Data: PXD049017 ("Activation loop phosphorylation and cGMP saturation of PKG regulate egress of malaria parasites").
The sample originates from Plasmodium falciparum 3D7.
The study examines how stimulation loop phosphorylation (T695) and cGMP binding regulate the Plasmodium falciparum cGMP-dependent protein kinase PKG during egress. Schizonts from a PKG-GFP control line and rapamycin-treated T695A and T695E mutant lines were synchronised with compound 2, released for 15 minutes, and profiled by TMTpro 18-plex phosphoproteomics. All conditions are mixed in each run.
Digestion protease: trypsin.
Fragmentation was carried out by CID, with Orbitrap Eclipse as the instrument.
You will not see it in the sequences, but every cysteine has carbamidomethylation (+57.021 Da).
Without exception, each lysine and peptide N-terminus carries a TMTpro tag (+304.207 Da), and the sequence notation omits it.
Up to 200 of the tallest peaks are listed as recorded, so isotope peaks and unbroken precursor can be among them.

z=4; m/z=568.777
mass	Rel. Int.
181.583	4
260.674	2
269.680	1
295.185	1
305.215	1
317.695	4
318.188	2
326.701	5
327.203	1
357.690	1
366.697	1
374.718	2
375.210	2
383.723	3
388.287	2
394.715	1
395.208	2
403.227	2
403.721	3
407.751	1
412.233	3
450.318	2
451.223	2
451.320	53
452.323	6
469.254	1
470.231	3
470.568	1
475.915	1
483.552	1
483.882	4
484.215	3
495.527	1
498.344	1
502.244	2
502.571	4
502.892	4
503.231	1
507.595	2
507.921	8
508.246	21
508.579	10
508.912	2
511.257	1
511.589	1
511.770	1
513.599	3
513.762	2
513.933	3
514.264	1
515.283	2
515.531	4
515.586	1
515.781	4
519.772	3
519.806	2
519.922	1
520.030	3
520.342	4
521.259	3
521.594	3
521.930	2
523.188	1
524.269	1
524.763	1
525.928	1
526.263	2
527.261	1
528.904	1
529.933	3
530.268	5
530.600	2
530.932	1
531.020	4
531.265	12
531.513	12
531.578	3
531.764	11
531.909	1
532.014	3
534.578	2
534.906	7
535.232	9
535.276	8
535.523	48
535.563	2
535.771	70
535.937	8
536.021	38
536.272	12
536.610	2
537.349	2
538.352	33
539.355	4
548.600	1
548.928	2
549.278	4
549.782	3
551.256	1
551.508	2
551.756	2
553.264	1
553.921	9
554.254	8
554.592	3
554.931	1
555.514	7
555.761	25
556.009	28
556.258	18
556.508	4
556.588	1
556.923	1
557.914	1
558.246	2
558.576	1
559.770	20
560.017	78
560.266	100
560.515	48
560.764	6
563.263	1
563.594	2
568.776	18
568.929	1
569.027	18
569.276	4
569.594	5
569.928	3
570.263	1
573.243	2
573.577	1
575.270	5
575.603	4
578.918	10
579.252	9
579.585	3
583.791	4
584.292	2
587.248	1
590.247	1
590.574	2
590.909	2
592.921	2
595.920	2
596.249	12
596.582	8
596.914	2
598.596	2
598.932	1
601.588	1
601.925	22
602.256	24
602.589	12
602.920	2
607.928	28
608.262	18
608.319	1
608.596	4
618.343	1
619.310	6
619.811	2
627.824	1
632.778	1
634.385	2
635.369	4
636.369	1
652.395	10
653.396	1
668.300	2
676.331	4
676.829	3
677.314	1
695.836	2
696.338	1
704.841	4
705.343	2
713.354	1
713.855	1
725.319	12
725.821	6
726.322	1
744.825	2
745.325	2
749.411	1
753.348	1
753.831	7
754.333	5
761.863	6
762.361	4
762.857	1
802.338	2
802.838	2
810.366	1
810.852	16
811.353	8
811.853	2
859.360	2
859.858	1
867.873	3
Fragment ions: 260.674 is y2-H2O 2+ | 269.680 is y2 2+ | 305.215 is intact tag | 317.695 is y3-H2O 2+ | 318.188 is y3-NH3 2+ | 326.701 is y3 2+ | 327.203 is y3 2+ M+1 | 374.718 is y4-H2O 2+ | 375.210 is y4-NH3 2+ | 383.723 is y4 2+ | 403.227 is y5-H2O 2+ | 403.721 is y5-NH3 2+ | 407.751 is b4-H3PO4 2+ | 412.233 is y5 2+ | 451.320 is y1 | 452.323 is y1 M+1 | 469.254 is y6 2+ | 483.882 is b9 3+ | 484.215 is b9 3+ M+1 | 502.892 is b10 3+ | 513.762 is b5 2+ | 514.264 is b5 2+ M+1 | 520.342 is y2-H2O | 538.352 is y2 | 539.355 is y2 M+1 | 549.278 is b6 2+ | 549.782 is b6 2+ M+1 | 568.776 is parent 4+ | 569.027 is parent 4+ M+1 | 569.276 is parent 4+ M+2 | 578.918 is b12 3+ | 579.252 is b12 3+ M+1 | 579.585 is b12 3+ M+2 | 583.791 is b7-H3PO4 2+ | 584.292 is b7-H3PO4 2+ M+1 | 607.928 is b13 3+ | 608.262 is b13 3+ M+1 | 608.596 is b13 3+ M+2 | 619.310 is b8-H3PO4 2+ | 619.811 is b8-H3PO4 2+ M+1 | 632.778 is b7 2+ | 634.385 is y3-H2O | 635.369 is y3-NH3 | 636.369 is y3-NH3 M+1 | 652.395 is y3 | 653.396 is y3 M+1 | 668.300 is b8 2+ | 676.331 is b9-H3PO4 2+ | 676.829 is b9-H3PO4 2+ M+1 | 704.841 is b10-H3PO4 2+ | 705.343 is b10-H3PO4 2+ M+1 | 725.319 is b9 2+ | 725.821 is b9 2+ M+1 | 726.322 is b9 2+ M+2 | 744.825 is b10-H2O 2+ | 745.325 is b10-H2O 2+ M+1 | 749.411 is y4-NH3 | 753.831 is b10 2+ | 754.333 is b10 2+ M+1 | 761.863 is b11-H3PO4 2+ | 762.361 is b11-H3PO4 2+ M+1 | 762.857 is b11-H3PO4 2+ M+2 | 802.338 is b11-NH3 2+ | 802.838 is b11-NH3 2+ M+1 | 810.852 is b11 2+ | 811.353 is b11 2+ M+1 | 811.853 is b11 2+ M+2 | 859.360 is b12-NH3 2+ | 859.858 is b12-NH3 2+ M+1 | 867.873 is b12 2+
Ranked matches:
1) RRQS[Phospho]NAS[Phospho]ANGNNSK: 99%
Calculated monoisotopic mass: 2271.0768 Da
Explained intensity: 31%
Backbone bonds with an ion: 9 of 13
Protein: Protein transport protein Sec61 subunit beta (PF3D7_0821800, C0H4W6)
Protein's organism: Plasmodium falciparum
Order not shown by the fragments: R1-N5